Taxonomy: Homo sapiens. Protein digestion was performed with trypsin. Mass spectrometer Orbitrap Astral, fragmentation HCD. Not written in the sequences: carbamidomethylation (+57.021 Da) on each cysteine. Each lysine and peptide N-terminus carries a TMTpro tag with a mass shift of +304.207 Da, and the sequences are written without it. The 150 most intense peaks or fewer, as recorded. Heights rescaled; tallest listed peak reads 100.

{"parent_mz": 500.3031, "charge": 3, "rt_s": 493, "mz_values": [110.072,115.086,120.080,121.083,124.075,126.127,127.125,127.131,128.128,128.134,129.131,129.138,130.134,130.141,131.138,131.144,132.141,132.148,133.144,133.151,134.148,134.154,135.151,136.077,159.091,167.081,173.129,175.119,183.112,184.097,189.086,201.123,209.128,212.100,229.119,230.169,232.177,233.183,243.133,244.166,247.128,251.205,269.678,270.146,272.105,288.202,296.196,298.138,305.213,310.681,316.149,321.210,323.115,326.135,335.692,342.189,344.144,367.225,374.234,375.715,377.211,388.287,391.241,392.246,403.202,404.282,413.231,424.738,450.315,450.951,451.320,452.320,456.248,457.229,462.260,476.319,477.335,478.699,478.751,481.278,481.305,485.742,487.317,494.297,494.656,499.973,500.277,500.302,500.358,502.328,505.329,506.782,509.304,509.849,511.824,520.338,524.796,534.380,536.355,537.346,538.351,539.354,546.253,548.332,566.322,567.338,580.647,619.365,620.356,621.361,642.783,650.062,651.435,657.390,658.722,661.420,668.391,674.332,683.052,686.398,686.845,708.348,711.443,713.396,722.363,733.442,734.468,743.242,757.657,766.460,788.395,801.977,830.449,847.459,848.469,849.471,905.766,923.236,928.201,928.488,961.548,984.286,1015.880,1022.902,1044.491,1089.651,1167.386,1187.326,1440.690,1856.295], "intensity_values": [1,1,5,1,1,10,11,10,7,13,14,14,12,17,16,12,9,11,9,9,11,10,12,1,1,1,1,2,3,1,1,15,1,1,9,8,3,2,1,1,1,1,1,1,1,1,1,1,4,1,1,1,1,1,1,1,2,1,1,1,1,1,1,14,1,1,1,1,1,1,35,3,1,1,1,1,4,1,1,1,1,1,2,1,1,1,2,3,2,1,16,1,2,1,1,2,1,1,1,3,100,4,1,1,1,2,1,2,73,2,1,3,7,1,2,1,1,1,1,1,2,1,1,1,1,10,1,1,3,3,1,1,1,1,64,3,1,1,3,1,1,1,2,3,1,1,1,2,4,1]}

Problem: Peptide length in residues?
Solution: It has 8 residues.

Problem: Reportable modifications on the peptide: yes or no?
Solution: None to report.

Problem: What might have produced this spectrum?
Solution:
1. SLDLDISK - 0.99

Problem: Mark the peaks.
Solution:
  126.127 tag reporter
  127.125 tag reporter
  127.131 tag reporter
  128.128 tag reporter
  128.134 tag reporter
  129.131 tag reporter
  129.138 tag reporter
  130.134 tag reporter
  130.141 tag reporter
  131.138 tag reporter
  131.144 tag reporter
  132.141 tag reporter
  132.148 tag reporter
  133.144 tag reporter
  133.151 tag reporter
  134.148 tag reporter
  134.154 tag reporter
  135.151 tag reporter
  173.129 IS-CO internal
  183.112 IS-H2O internal
  201.123 IS internal
  229.119 LD internal
  269.678 y2^2
  298.138 DIS-H2O internal
  305.213 tag ion
  316.149 DIS internal
  344.144 DLD internal
  392.246 b1
  451.320 y1
  452.320 y1 iso1
  457.229 LDLD internal
  477.335 a2
  487.317 b2-H2O
  494.297 precursor-H2O^3
  500.302 precursor^3
  505.329 b2
  520.338 y2-H2O
  538.351 y2
  539.354 y2 iso1
  620.356 b3
  621.361 b3 iso1
  651.435 y3
  733.442 b4
  766.460 y4
  830.449 b5-H2O
  848.469 b5
  849.471 b5 iso1
  961.548 b6
  1089.651 y7-H2O